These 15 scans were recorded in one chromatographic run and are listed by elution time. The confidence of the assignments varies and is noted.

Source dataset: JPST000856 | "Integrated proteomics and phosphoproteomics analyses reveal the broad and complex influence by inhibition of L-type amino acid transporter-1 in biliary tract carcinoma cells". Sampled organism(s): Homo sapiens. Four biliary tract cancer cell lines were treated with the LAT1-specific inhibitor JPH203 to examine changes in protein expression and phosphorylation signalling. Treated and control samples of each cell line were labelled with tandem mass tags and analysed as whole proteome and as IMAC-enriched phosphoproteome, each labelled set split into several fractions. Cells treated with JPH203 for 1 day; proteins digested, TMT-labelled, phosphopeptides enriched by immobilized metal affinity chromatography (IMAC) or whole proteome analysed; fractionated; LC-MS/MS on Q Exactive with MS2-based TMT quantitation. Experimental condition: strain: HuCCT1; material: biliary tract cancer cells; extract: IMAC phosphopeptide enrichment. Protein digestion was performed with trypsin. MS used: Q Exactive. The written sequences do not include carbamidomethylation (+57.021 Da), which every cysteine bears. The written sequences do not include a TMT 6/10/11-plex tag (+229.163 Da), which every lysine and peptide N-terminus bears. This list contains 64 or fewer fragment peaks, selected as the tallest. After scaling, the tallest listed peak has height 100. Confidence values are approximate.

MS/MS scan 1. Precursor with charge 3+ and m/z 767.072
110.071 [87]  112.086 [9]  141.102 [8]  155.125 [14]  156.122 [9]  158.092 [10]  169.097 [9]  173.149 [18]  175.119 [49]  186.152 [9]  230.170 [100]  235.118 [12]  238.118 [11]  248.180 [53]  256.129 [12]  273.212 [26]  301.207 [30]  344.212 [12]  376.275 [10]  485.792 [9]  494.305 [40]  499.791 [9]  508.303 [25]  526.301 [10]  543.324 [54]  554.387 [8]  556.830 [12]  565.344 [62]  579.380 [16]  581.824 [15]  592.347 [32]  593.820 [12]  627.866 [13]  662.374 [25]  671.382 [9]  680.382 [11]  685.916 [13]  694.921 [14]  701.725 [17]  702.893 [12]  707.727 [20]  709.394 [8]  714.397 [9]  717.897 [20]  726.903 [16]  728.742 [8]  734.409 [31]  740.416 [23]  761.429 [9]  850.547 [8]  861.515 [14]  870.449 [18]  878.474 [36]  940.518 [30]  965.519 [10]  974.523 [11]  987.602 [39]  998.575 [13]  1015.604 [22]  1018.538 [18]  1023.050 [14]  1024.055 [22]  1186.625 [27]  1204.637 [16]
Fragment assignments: 110.071: immonium H, 112.086: immonium R-NH3, 141.102: int PA-CO, 158.092: y1-NH3, 169.097: int PA, 175.119: y1, 230.170: cleaved tag, 235.118: int HP, 238.118: int PSA-H2O, 256.129: int PSA, 499.791: b7-NH3(2+), 508.303: b7(2+), 526.301: y5-NH3, 543.324: y5, 556.830: b8(2+), 579.380: b3-NH3, 592.347: b9(2+), 593.820: y12-H3PO4(2+), 627.866: b10(2+), 662.374: y6-H2O, 680.382: y6, 734.409: parent-H3PO4(3+), 761.429: b13-H3PO4(2+), 861.515: b6-NH3, 987.602: a7, 998.575: b7-NH3, 1015.604: b7, 1018.538: y10-H3PO4, 1186.625: y12-H3PO4
Candidate: PIRPGQHPAAS(+79.97)PTHPSAIR
ID confidence: high, 85%
Intensity explained: 52%
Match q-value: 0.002
From protein: Kinesin-1 heavy chain (KIF5B, P33176)
Location: 923-941

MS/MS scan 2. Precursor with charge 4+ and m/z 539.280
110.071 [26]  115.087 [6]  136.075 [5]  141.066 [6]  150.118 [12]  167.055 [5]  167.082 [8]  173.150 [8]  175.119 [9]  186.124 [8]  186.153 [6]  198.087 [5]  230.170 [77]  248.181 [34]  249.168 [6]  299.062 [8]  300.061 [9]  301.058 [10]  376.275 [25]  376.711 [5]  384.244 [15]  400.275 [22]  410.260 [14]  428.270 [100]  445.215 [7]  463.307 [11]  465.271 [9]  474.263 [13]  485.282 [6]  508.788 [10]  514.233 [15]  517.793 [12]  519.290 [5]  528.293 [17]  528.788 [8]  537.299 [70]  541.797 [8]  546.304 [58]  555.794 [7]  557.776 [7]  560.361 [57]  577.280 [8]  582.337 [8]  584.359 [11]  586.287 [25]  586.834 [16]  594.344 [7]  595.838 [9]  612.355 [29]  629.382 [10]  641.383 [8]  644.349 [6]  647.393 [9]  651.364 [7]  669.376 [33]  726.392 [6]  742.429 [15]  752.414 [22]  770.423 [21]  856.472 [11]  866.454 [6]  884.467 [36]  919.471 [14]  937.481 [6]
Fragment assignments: 230.170: cleaved tag, 376.275: y1, 400.275: a2, 410.260: b2-H2O, 428.270: b2, 463.307: y2, 465.271: y7-H3PO4(2+), 508.788: y8-H3PO4(2+), 537.299: y9-H3PO4(2+), 557.776: y8(2+), 560.361: y3, 577.280: y9-H2O(2+), 584.359: a4, 586.287: y9(2+), 586.834: y10-H3PO4(2+), 594.344: b4-H2O, 612.355: b4, 629.382: y4-H3PO4, 641.383: a5, 651.364: b5-H2O, 669.376: b5, 742.429: a6, 752.414: b6-H2O, 770.423: b6, 856.472: a7, 866.454: b7-H2O, 884.467: b7
Candidate: PTPSGTNVGSSGRS(+79.97)PSK
ID confidence: low, 50%
Other contenders: PTPSGTNVGSS(+79.97)GRSPSK, low, 40%; PTPSGTNVGS(+79.97)SGRSPSK, very low, 5%
The site of the modification is ambiguous.
From protein: Protein transport protein Sec61 subunit beta (SEC61B, P60468)
Location: 4-20

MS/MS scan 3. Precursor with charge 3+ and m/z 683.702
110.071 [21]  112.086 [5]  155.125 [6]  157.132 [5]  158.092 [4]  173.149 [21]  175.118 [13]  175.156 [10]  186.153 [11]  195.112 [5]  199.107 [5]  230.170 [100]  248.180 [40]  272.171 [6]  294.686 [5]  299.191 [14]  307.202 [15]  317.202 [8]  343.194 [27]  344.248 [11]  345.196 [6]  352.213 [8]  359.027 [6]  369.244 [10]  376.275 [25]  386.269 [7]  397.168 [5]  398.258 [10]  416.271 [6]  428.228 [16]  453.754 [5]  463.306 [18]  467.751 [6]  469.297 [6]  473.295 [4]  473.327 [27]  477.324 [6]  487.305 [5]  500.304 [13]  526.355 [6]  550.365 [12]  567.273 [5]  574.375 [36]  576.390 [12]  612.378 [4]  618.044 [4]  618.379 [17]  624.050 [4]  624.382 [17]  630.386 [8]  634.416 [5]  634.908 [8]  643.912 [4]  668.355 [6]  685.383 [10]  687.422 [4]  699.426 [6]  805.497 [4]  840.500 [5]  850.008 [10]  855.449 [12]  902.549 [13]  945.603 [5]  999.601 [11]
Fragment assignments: 112.086: immonium R-NH3, 230.170: cleaved tag, 376.275: y1, 386.269: b1, 428.228: b6-H3PO4(2+), 463.306: y2, 500.304: y7(2+), 576.390: y3, 687.422: y4-NH3, 805.497: y5, 855.449: b6-H3PO4, 902.549: y6, 999.601: y7
Candidate: RPS(+79.97)N(+0.98)STPPPTQLSK
ID confidence: low, 55%
Other contenders: RPSNST(+79.97)PPPTQLSK via the M+1 peak, very low, 25%; RPSNS(+79.97)TPPPTQLSK via the M+1 peak, very low, 5%
From protein: Serine/threonine-protein phosphatase 2A 56 kDa regulatory subunit delta isoform (PPP2R5D, Q14738)
Location: 58-71

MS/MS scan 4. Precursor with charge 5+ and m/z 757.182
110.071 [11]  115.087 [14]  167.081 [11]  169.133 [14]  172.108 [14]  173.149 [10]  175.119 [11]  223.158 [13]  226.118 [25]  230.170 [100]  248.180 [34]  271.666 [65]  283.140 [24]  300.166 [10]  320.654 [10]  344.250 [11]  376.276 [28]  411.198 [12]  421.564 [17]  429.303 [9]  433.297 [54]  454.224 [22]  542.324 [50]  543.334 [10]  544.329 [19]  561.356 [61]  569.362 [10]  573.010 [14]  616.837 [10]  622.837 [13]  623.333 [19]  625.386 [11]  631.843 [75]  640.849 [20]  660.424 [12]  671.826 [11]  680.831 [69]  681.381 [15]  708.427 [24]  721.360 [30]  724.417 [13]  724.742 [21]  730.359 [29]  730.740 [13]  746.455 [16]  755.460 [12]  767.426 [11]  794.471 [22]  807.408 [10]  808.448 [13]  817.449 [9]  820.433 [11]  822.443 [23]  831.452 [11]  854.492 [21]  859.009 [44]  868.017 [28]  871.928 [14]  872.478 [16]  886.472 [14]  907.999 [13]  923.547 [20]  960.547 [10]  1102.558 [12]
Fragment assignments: 226.118: int QP, 230.170: cleaved tag, 271.666: b3-H3PO4(2+), 283.140: int PGQ, 320.654: b3(2+), 376.276: y1, 411.198: int PGQQ, 429.303: int AK, 433.297: y2, 454.224: b10(3+), 542.324: b3-H3PO4, 544.329: y3-NH3, 561.356: y3, 631.843: b10-H3PO4(2+), 660.424: y4, 671.826: b10-H2O(2+), 680.831: b10(2+), 681.381: b11-H3PO4(2+), 721.360: b11-H2O(2+), 730.359: b11(2+), 807.408: b13(2+), 822.443: b14-H3PO4(2+), 886.472: b15-H3PO4(2+), 907.999: y13-H3PO4(2+), 923.547: y7-H3PO4
Candidate: RSS(+79.97)PSARPPDVPGQQPQAAKS(+79.97)PS(+79.97)PVQGK
ID confidence: moderate, 80%
Other contenders: RS(+79.97)SPSARPPDVPGQQPQAAKS(+79.97)PS(+79.97)PVQGK, very low, 10%
The site of the modification is ambiguous.
From protein: E3 ubiquitin-protein ligase ZFP91 (ZFP91, Q96JP5)
Location: 81-108

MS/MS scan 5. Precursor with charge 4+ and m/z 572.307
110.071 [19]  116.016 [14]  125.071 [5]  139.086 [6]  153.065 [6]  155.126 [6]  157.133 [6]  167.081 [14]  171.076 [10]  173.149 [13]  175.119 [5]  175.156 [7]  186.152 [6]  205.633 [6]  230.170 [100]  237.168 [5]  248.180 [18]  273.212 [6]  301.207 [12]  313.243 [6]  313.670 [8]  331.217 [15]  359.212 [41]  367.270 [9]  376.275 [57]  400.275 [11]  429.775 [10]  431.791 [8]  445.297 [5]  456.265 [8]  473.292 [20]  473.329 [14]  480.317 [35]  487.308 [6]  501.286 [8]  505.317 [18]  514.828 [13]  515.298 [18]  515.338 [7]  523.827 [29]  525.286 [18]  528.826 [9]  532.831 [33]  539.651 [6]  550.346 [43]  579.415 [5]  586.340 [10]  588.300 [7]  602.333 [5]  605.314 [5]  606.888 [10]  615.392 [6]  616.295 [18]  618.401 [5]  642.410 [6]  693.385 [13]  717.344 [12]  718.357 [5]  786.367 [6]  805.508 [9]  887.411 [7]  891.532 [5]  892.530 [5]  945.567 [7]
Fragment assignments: 230.170: cleaved tag, 331.217: a1, 359.212: b1, 367.270: y2(2+), 376.275: y1, 431.791: y3(2+), 456.265: b2, 480.317: y4(2+), 514.828: y5-H3PO4(2+), 550.346: y6-H3PO4(2+), 588.300: a3, 606.888: y7-H3PO4(2+), 616.295: b3, 642.410: y8-H3PO4(2+), 717.344: b4, 786.367: b5-H2O, 887.411: b6-H2O
Candidate: EPCTSTAIAS(+79.97)PEKK
ID confidence: very high, 99%
Intensity explained: 46%
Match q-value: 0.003
From protein: Nucleolar protein 58 (NOP58, Q9Y2X3)
Location: 505-518

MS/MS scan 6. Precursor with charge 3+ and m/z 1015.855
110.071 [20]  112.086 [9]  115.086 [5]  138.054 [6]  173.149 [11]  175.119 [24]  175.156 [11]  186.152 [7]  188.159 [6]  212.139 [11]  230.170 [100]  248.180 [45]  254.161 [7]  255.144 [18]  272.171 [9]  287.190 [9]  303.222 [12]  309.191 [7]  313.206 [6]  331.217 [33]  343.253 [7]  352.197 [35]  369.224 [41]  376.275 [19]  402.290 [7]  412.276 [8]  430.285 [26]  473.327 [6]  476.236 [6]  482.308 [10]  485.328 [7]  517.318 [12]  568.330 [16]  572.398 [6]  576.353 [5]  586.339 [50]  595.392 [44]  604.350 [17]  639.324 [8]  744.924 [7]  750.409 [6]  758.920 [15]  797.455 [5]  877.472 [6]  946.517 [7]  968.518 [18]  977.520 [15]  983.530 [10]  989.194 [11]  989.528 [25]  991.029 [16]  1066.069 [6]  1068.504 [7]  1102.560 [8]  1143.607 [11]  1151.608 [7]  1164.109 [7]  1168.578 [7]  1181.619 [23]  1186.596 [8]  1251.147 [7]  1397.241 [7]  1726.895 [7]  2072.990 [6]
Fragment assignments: 112.086: immonium R-NH3, 175.119: y1, 230.170: cleaved tag, 254.161: y2-H2O, 255.144: y2-NH3, 272.171: y2, 303.222: a1, 331.217: b1, 352.197: y3-NH3, 369.224: y3, 402.290: a2, 412.276: b2-H2O, 430.285: b2, 482.308: y4, 517.318: b3, 576.353: a4, 586.339: b4-H2O, 595.392: y5, 604.350: b4, 797.455: y7, 968.518: b8-H2O, 991.029: b19(2+), 1168.578: b22(2+)
Candidate: TVSSPPTSPRPGSAATVSAS(+79.97)TSN(+0.98)IIPPR
ID confidence: low, 55%
Other contenders: TVSSPPTS(+79.97)PRPGSAATVSASTSNIIPPR via the M+1 peak, very low, 10%; TVSSPPTSPRPGSAATVSAS(+79.97)TSNIIPPR via the M+1 peak, very low, 5%

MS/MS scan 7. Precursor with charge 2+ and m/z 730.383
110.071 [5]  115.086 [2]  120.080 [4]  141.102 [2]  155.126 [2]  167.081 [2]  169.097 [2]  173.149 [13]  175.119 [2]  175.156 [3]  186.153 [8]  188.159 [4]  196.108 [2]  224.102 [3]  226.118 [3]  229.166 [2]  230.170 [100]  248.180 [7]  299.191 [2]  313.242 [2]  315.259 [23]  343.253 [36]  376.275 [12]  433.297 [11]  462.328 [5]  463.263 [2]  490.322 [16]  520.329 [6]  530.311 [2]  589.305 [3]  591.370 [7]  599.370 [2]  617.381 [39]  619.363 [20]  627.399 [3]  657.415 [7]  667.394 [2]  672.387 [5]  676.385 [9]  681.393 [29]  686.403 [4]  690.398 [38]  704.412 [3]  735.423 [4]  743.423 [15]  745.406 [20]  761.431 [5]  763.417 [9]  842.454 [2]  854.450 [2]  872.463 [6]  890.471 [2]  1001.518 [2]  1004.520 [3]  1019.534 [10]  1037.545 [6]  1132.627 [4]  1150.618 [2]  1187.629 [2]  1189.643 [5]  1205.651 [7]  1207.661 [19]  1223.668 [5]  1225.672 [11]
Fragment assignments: 120.080: immonium F, 230.170: cleaved tag, 315.259: a1, 343.253: b1, 376.275: y1, 433.297: y2, 462.328: a2, 490.322: b2, 520.329: y3, 591.370: a3, 599.370: y4-H2O, 617.381: y4, 619.363: b3, 676.385: b4, 681.393: parent-H3PO4(2+), 686.403: y5-H3PO4, 743.423: y6-H3PO4, 745.406: b5-H3PO4, 842.454: b6-H3PO4, 872.463: y7-H3PO4, 1019.534: y8-H3PO4
Candidate: LFEGS(+79.97)PSGK
ID confidence: very high, 99%
Intensity explained: 63%
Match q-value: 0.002
From protein: Centrosomal protein of 131 kDa (CEP131, Q9UPN4)
Location: 101-109

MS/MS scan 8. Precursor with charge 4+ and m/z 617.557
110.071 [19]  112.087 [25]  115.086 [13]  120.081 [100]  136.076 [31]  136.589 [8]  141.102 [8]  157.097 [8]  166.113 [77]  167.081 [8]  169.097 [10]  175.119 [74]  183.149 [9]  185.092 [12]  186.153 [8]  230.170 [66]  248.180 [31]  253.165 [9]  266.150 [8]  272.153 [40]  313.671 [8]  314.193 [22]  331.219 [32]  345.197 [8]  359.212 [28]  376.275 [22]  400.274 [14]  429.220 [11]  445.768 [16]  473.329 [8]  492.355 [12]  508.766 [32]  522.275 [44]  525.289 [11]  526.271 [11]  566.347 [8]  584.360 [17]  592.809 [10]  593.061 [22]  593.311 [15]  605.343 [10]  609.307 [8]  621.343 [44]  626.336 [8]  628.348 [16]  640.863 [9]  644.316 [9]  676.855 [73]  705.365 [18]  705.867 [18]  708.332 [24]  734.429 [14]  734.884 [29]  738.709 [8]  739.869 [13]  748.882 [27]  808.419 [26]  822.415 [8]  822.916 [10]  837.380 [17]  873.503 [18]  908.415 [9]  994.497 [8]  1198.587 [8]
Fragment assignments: 112.087: immonium R-NH3, 120.081: immonium F, 136.076: immonium Y, 157.097: int PS-CO, 166.113: y2(2+), 167.081: int PS-H2O, 175.119: y1, 185.092: int PS, 230.170: cleaved tag, 272.153: y4(2+), 313.671: y5-H3PO4(2+), 314.193: y2-NH3, 331.219: y2, 359.212: b1, 429.220: y3-NH3, 445.768: b5(2+), 508.766: y9-H3PO4(2+), 522.275: b2, 525.289: y4-H2O, 526.271: y4-NH3, 592.809: parent-H3PO4(4+), 593.061: parent-H3PO4(4+) iso1, 593.311: parent-H3PO4(4+) iso2, 621.343: b3, 626.336: y5-H3PO4, 676.855: b9(2+), 705.365: b10(2+), 705.867: b10(2+) iso1, 734.429: b4, 739.869: b11-H2O(2+), 748.882: b11(2+), 822.415: b12(2+), 822.916: b12(2+) iso1, 873.503: b5-NH3
Candidate: EYVLRPSYN(+0.98)GSFVT(+79.97)PDRR via the M+1 peak
ID confidence: high, 90%
Intensity explained: 71%
From protein: E3 ubiquitin-protein ligase Topors (TOPORS, Q9NS56)
Location: 160-177

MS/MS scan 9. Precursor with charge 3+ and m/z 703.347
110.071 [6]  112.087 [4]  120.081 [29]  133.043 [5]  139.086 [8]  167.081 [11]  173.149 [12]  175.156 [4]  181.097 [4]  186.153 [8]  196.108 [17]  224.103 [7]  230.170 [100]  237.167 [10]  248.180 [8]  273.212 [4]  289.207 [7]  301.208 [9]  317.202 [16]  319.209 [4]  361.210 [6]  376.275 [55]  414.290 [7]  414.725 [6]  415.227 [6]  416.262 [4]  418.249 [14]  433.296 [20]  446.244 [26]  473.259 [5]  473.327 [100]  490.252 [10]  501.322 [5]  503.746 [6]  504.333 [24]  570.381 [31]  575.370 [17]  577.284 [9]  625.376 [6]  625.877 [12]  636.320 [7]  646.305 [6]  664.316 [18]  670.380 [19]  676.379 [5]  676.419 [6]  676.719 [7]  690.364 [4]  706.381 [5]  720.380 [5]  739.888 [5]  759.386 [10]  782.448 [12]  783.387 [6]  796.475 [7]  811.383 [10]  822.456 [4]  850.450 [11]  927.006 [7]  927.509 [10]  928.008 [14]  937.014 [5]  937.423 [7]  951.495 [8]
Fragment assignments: 120.081: immonium F, 133.043: immonium C(cam), 230.170: cleaved tag, 273.212: a1, 301.208: b1, 376.275: y1, 414.290: b2, 433.296: y2, 473.327: a3, 501.322: b3, 504.333: y3, 575.370: y4, 676.419: y5, 822.456: a6, 850.450: b6, 951.495: b7
Candidate: ALSSDFTCGS(+79.97)PTAAGK
ID confidence: high, 95%
Intensity explained: 48%
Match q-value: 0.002
From protein: Calpastatin (CAST, P20810)
Location: 234-249

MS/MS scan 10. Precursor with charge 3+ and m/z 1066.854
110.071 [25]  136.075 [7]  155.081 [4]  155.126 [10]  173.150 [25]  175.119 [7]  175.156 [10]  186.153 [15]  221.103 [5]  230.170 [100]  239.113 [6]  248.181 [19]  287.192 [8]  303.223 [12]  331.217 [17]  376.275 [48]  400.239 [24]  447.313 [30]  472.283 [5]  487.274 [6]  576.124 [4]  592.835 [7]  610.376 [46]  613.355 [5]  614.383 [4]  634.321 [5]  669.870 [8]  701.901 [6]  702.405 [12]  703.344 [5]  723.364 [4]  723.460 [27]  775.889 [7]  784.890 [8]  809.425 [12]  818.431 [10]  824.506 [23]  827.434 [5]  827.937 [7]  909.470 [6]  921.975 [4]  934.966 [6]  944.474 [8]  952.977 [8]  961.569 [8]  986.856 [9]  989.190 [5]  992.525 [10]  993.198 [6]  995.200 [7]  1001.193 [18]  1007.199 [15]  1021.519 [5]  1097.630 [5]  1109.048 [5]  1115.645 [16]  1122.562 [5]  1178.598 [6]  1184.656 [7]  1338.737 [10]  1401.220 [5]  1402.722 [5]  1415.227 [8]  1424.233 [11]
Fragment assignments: 110.071: immonium H, 136.075: immonium Y, 155.081: int PG, 221.103: int HT-H2O, 230.170: cleaved tag, 239.113: int HT, 303.223: a1, 331.217: b1, 376.275: y1, 400.239: b2-H2O, 447.313: y2, 472.283: y6-H2O(2+), 487.274: b3-H2O, 592.835: y9-H3PO4(2+), 610.376: y3, 634.321: b4, 669.870: y11-H3PO4(2+), 703.344: b5-H3PO4, 723.460: y4, 775.889: b13-H3PO4(2+), 824.506: y5, 909.470: b16-H3PO4(2+), 961.569: y6, 1097.630: y8-H2O, 1115.645: y8, 1184.656: y9-H3PO4, 1338.737: y11-H3PO4
Candidate: TSSES(+79.97)IYSRPGSSIPGS(+79.97)PGHTIYAK via the M+1 peak
ID confidence: moderate, 70%
Other contenders: TSSESIYS(+79.97)RPGSSIPGS(+79.97)PGHTIYAK via the M+1 peak, very low, 10%; TS(+79.97)SESIYSRPGSSIPGS(+79.97)PGHTIYAK via the M+1 peak, very low, 5%
The site of the modification is ambiguous.
From protein: Actin-binding LIM protein 1 (ABLIM1, O14639)
Location: 351-375

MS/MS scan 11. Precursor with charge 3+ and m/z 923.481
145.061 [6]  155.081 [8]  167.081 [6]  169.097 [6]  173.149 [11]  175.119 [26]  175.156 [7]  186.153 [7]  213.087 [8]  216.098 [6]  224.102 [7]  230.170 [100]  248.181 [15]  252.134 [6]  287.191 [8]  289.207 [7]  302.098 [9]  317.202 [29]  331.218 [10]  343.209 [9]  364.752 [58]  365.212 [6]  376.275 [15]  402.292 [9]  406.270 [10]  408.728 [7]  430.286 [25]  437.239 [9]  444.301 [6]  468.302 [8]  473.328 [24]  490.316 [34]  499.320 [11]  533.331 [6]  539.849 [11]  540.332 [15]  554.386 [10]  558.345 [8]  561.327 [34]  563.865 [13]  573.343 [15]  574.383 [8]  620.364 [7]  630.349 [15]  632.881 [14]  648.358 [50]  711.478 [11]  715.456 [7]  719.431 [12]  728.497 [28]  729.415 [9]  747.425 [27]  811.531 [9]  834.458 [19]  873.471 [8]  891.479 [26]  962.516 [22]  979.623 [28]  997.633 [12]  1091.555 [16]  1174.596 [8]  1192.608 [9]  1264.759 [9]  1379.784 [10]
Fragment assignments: 145.061: int SG, 169.097: int PA, 175.119: y1, 216.098: int SGA, 230.170: cleaved tag, 289.207: a1, 302.098: int N(+0.98)GE, 317.202: b1, 364.752: y4(2+), 402.292: a2, 406.270: y5-H3PO4(2+), 430.286: b2, 490.316: y7-H3PO4(2+), 533.331: a3, 539.849: y8-H3PO4(2+), 554.386: int PVK, 561.327: b3, 620.364: a4, 630.349: b4-H2O, 632.881: y10-H3PO4(2+), 648.358: b4, 719.431: a5, 728.497: y4, 729.415: b5-H2O, 747.425: b5, 811.531: y5-H3PO4, 834.458: b6, 873.471: b7-H2O, 891.479: b7, 962.516: b8, 979.623: y7-H3PO4, 1091.555: b9, 1174.596: b10-H2O, 1192.608: b10, 1264.759: y10-H3PO4, 1379.784: y11-H3PO4
Candidate: SLMSVSGAETVN(+0.98)GEVPAT(+79.97)PVKR
ID confidence: high, 90%
Intensity explained: 72%
From protein: RELT-like protein 1 (RELL1, Q8IUW5)
Location: 244-265

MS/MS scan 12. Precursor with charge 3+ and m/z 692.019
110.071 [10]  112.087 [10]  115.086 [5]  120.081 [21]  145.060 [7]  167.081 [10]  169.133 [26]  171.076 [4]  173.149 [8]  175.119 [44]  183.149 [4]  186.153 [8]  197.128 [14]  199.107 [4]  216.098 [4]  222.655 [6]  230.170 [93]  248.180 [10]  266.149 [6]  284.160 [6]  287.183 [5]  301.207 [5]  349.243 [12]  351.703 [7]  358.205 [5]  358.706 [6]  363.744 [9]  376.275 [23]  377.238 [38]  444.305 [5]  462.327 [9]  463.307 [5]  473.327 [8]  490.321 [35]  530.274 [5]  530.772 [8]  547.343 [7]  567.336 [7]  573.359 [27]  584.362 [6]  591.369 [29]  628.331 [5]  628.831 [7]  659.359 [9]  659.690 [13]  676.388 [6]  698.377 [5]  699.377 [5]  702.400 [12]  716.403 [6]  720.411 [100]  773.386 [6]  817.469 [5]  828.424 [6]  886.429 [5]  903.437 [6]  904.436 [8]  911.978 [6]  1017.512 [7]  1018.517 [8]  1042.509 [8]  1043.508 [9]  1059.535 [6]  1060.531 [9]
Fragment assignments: 112.087: immonium R-NH3, 120.081: immonium F, 145.060: int SG, 169.133: int PV-CO, 175.119: y1, 197.128: int PV, 216.098: int SGA, 222.655: y3(2+), 230.170: cleaved tag, 266.149: int PVS-H2O, 284.160: int PVS, 349.243: a1, 358.205: y6-H3PO4(2+), 358.706: y6-H3PO4(2+) iso1, 377.238: b1, 444.305: y3, 462.327: a2, 490.321: b2, 530.274: y10-H3PO4(2+), 530.772: y10-H3PO4(2+) iso1, 573.359: b3-H2O, 584.362: y5-H3PO4, 591.369: b3, 628.331: y12-H3PO4(2+), 628.831: y12-H3PO4(2+) iso1, 702.400: b4-H2O, 720.411: b4, 817.469: b5, 1059.535: y10-H3PO4, 1060.531: y10-H3PO4 iso1
Candidate: FITEPVSGAEMGT(+79.97)LRR via the M+1 peak
ID confidence: high, 85%
Other contenders: FITEPVS(+79.97)GAEMGTLRR via the M+1 peak, very low, 5%
The site of the modification is ambiguous.
Intensity explained: 69%
From protein: Cingulin (CGN, Q9P2M7)
Location: 22-37

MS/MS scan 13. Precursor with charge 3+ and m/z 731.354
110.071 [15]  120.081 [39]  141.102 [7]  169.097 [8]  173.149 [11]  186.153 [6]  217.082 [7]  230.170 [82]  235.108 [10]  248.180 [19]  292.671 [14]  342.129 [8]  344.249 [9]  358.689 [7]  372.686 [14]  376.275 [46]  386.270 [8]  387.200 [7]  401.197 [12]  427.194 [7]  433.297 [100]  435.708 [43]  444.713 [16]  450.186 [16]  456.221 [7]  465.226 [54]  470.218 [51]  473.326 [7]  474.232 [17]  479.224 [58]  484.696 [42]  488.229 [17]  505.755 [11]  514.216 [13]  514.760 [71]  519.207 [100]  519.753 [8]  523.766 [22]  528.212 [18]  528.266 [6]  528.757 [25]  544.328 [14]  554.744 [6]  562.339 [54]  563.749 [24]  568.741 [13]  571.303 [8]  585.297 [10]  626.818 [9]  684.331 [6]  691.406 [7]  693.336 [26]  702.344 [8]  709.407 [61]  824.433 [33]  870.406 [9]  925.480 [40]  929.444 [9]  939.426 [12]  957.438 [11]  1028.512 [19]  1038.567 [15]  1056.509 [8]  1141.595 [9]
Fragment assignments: nothing assigned
Candidate: no peptide assigned

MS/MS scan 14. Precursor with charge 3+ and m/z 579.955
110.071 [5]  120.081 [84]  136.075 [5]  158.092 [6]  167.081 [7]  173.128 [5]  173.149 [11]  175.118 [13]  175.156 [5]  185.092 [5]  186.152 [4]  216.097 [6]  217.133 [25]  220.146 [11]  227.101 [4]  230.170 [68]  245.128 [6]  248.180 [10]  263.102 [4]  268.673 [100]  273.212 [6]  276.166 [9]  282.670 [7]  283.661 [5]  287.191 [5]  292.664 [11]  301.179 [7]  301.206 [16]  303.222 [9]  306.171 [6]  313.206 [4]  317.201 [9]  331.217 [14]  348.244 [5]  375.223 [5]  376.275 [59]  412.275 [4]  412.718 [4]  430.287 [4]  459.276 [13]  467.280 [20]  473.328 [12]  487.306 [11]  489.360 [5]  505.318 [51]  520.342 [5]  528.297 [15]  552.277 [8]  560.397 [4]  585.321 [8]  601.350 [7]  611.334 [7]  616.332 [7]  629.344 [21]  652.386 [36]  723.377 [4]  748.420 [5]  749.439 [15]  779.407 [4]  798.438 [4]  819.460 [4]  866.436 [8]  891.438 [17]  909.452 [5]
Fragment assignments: 120.081: immonium F, 217.133: int PF-CO, 230.170: cleaved tag, 245.128: int PF, 263.102: int FD, 303.222: a1, 331.217: b1, 375.223: y4(2+), 376.275: y1, 459.276: b2, 487.306: y2-H2O, 505.318: y2, 528.297: b3-H3PO4, 629.344: b4-H3PO4, 652.386: y3, 749.439: y4, 891.438: b6-H3PO4
Candidate: TQS(+79.97)TFDPFEK
ID confidence: high, 85%
Other contenders: TQST(+79.97)FDPFEK, very low, 10%
The site of the modification is ambiguous.
Intensity explained: 52%
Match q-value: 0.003
From protein: Cyclin-dependent kinase 14 (CDK14, O94921)
Location: 76-85

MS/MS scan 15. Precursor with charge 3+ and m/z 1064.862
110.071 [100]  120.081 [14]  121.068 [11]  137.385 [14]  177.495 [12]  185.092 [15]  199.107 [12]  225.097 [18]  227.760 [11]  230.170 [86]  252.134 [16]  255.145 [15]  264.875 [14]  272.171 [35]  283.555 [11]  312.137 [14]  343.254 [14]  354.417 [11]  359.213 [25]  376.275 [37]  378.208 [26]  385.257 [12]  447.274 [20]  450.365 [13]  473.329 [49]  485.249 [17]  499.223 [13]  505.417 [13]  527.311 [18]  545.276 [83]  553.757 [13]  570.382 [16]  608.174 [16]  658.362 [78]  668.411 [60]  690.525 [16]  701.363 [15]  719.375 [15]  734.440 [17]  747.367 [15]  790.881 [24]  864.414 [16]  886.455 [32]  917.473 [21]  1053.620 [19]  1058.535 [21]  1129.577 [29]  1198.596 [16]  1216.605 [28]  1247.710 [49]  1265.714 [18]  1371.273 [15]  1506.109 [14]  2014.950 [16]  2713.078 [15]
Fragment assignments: 110.071: immonium H, 120.081: immonium F, 185.092: int SP, 199.107: int TP, 225.097: int SH, 230.170: cleaved tag, 255.145: y2-NH3, 272.171: y2, 359.213: b1, 385.257: y3, 545.276: b3, 658.362: b4, 668.411: y6, 790.881: b14-H3PO4(2+), 864.414: b15-H3PO4(2+), 886.455: b6, 1058.535: b8, 1129.577: b9, 1198.596: b10-H2O, 1216.605: b10, 1247.710: y13-H2O, 1265.714: y13
Candidate: EADLPMTAASHS(+79.97)SAFTPVTAAASPVSLPR via the M+1 peak
ID confidence: very low, 30%
Other contenders: EADLPMTAASHSS(+79.97)AFTPVTAAASPVSLPR via the M+1 peak, very low, 25%; EADLPMTAASHSSAFTPVTAAAS(+79.97)PVSLPR via the M+1 peak, very low, 20%
The site of the modification is ambiguous.